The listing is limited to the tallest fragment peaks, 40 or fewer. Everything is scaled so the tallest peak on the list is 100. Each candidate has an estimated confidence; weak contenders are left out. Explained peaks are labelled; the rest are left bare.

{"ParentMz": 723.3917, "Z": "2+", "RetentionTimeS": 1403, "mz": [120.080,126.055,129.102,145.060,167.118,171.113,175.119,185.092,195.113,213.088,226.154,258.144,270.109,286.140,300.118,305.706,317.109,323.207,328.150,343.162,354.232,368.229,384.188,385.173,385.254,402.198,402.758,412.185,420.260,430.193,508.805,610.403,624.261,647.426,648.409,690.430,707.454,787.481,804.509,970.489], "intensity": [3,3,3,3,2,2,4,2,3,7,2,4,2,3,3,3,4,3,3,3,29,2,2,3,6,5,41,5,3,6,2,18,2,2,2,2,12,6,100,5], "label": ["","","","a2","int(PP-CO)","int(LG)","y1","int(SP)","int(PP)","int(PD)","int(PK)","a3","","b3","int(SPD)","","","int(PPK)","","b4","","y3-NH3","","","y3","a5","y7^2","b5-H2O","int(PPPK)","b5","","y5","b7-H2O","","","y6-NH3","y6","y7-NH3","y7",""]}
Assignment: GDLGSPDPPPKPLR, confident
Monoisotopic mass: 1444.7674 Da
Matched intensity: 79%
Backbone bonds with an ion: 8 of 13
Observed mass: 1444.769 Da

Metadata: Conditions of this sample: run type: standard. Fragmented by HCD. These are synthetic peptides, not a digest.